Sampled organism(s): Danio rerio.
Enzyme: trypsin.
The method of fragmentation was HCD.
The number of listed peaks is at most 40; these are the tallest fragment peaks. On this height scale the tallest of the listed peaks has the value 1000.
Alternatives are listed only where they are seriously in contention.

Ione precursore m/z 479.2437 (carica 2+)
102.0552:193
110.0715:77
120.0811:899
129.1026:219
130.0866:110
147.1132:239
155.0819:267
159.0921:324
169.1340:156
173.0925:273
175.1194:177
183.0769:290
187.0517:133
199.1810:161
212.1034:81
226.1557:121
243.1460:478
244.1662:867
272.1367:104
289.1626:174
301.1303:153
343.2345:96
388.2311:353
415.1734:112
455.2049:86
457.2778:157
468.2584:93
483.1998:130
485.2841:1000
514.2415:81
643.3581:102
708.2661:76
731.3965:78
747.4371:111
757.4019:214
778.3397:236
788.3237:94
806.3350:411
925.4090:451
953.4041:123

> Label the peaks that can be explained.
- 147.1132: y1
- 244.1662: y2
- 343.2345: y3
- 457.2778: y4
- 643.3581: y5
- 757.4019: y7
- 129.1026: y1-H2O
- 130.0866: y1-NH3
- 226.1557: y2-H2O
- 183.0769: b2-H2O
- 483.1998: b5-H2O
- 102.0552: a1
- 173.0925: a2
- 301.1303: int. GGW
- 415.1734: int. GGWN
- 159.0921: immonium W

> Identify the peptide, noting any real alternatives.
{"EAGGWNVPK": "firm"}

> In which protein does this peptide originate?
RNA helicase (ddx3xb, Q6PBB2), residues 104 to 112.